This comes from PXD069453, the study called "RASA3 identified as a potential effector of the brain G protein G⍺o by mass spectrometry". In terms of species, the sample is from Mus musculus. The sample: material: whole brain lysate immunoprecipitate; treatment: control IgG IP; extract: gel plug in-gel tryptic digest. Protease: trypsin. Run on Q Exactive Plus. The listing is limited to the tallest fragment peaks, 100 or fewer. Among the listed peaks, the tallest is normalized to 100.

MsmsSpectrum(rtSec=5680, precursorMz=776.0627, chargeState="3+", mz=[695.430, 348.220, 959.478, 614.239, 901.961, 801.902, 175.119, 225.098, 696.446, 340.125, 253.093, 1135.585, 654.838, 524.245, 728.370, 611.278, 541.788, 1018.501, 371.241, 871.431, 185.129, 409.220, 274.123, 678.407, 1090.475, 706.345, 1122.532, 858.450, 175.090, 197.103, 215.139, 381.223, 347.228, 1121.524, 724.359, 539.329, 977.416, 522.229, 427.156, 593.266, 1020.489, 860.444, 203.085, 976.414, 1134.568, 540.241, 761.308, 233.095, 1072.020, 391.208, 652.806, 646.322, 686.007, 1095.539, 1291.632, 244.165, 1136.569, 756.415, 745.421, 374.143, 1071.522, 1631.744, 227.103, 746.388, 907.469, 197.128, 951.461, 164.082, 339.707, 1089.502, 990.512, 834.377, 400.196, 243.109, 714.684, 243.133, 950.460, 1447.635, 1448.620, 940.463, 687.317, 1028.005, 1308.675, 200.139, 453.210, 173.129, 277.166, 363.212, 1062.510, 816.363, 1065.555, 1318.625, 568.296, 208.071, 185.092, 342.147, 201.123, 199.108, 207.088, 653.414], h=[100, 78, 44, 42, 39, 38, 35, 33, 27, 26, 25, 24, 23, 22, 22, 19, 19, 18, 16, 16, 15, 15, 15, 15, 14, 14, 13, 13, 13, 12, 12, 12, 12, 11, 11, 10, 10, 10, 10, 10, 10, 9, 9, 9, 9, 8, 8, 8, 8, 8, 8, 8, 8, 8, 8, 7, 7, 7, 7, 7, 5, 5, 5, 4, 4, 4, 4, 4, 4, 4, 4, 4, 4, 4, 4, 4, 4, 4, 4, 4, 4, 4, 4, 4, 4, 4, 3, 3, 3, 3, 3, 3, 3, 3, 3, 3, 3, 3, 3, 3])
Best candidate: ALSHDSIFFPESGQDPARPVR
Match probability: 0.90
Other contenders: none in contention
Mods: none; Molecular formula: C103H156N30O32; Intensity explained: 69%; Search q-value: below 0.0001; Observed mass: 2325.166 Da; Order not fixed by the main ion series: A1-L2, P10-E11, S12-D15, P16-R18, P19-V20
Annotated peaks:
| m/z | ion |
|---|---|
| 173.13 | internal-LS-CO |
| 175.12 | y_1 |
| 185.13 | b_2 |
| 197.10 | internal-SH-CO |
| 197.13 | internal-PV |
| 199.11 | internal-PE-CO |
| 201.12 | internal-LS |
| 207.09 | internal-SH-H2O |
| 225.10 | internal-SH |
| 227.10 | internal-PE |
| 244.17 | a_3 |
| 253.09 | internal-HD |
| 339.71 | y_6-NH3 2+ |
| 340.13 | internal-SHD |
| 348.22 | y_6 2+ |
| 371.24 | y_3 |
| 381.22 | a_4 |
| 391.21 | b_4-H2O |
| 409.22 | b_4 |
| 427.16 | internal-SHDS |
| 453.21 | internal-LSHD |
| 524.25 | b_5 |
| 541.79 | y_10 2+ |
| 593.27 | b_6-H2O |
| 611.28 | b_6 |
| 614.24 | internal-PESGQD |
| 646.32 | y_12-NH3 2+ |
| 654.84 | y_12 2+ |
| 678.41 | y_6-NH3 |
| 695.43 | y_6 |
| 706.35 | b_7-H2O |
| 714.68 | y_19 3+ |
| 724.36 | b_7 |
| 728.37 | y_13 2+ |
| 801.90 | y_14 2+ |
| 816.36 | b_15 2+ |
| 858.45 | y_15 2+ |
| 871.43 | b_8 |
| 901.96 | y_16 2+ |
| 959.48 | y_17 2+ |
| 1018.50 | b_9 |
| 1028.01 | y_18 2+ |
| 1062.51 | y_19-H2O 2+ |
| 1065.56 | y_10-NH3 |
| 1071.52 | y_19 2+ |
| 1072.02 | y_19 2+ isotope |
| 1291.63 | y_12-NH3 |
| 1308.68 | y_12 |
| 1631.74 | b_15 |